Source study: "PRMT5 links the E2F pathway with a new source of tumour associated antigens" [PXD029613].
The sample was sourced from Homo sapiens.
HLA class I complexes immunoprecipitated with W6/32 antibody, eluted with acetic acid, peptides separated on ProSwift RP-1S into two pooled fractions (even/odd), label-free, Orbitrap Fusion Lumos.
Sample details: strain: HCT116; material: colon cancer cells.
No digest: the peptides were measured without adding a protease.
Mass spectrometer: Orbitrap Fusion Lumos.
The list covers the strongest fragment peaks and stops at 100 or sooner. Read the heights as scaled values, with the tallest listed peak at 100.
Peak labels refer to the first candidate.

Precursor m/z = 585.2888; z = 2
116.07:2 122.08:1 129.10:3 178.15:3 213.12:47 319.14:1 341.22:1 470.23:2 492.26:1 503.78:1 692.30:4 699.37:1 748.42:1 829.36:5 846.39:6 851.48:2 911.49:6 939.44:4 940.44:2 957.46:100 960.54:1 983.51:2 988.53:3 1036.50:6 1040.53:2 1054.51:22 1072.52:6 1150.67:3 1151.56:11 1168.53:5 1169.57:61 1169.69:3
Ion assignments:
y1 116.07
y2 213.12
y3 341.22
y6 748.42
y7 911.49
y8 1040.53
b5 692.30
b6 829.36
b7 957.46
b8 1054.51
b7-H2O 939.44
b7-NH3 940.44
b7-H2O++ 470.23
b8-H2O 1036.50
prec 1169.57
Interpretation: EEYNRHKPP - 0.99
Molecular formula: C51H76N16O16; Monoisotopic mass: 1168.5625 Da; Intensity explained: 83%; Bonds covered: 7 of 8; Taxon: Homo sapiens; Residues the ladder does not order: N4-R5